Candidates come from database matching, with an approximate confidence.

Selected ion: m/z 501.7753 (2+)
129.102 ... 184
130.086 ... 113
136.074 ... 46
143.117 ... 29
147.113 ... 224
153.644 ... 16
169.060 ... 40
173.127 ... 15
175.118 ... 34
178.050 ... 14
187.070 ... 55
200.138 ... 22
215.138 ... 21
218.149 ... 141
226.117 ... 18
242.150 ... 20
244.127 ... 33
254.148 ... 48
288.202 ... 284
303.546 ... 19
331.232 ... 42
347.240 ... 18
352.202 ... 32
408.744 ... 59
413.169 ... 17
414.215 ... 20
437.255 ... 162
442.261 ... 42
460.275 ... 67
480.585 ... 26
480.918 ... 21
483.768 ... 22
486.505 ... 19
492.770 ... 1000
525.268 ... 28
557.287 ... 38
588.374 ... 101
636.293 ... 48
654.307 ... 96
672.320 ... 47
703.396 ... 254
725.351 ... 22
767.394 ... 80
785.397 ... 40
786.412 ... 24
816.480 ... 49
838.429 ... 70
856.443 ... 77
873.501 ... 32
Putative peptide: EGIDKELAK (prob. 99%)
Mass error: -3.3 ppm; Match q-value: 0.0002; Measured neutral mass: 1001.536 Da; Stretches of unproven order: none
Ions assigned: y1-H2O (129.102); y1-NH3 (130.086); y1 (147.113); b2-H2O (169.060); b2 (187.070); y2-H2O (200.138); y2 (218.149); int(DK) (244.127); y3 (331.232); y6^2 (352.202); y7^2 (408.744); y8^2 (437.255); y4-H2O (442.261); y4 (460.275); prec-H2O^2 (492.770); b5-H2O (525.268); y5 (588.374); b6-H2O (654.307); b6 (672.320); y6 (703.396); b7-H2O (767.394); b7 (785.397); y7 (816.480); b8-H2O (838.429); b8 (856.443); y8 (873.501)

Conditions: Cleavage enzyme: trypsin. How were the spectra acquired? On LTQ Orbitrap Elite, using HCD.